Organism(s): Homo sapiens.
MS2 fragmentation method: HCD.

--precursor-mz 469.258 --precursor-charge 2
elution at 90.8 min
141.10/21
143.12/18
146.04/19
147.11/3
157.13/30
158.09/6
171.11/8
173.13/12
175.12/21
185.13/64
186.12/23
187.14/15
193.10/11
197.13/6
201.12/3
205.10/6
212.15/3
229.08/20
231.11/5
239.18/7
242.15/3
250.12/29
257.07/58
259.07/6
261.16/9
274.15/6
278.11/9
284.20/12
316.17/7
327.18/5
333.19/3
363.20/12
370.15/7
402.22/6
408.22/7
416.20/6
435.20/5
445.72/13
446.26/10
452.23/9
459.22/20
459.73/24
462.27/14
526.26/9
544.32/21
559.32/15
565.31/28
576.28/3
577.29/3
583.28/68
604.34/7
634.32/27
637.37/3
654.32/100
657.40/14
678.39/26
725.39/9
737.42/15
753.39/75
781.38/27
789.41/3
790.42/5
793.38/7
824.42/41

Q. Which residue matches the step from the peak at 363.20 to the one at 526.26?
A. gap=163.06; residue=tyrosine (Y); residue mass=163.06

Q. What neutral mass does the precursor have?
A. By the relation M = (m/z − 1.00728) × 2, M is 936.501 Da.

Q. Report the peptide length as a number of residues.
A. The peptide has 9 residues.

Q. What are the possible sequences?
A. IAVAGYSTR
Confidence: 99%

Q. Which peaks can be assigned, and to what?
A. 143.12: internal AV-28, 157.13: a2, 158.09: y1-17, 171.11: internal AV, 175.12: y1, 185.13: b2, 242.15: internal AVA, 284.20: b3, 363.20: y3, 526.26: y4, 583.28: y5, 654.32: y6, 753.39: y7, 824.42: y8

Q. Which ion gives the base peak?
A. The ion y6 accounts for m/z 654.32: the last 6 residues (AGYSTR), charge 1+.

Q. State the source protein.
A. Dehydrogenase/reductase SDR family member 2, mitochondrial (DHRS2, Q13268), residues 271 to 279.

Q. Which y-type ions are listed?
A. y1, y3, y4, y5, y6, y7 and y8.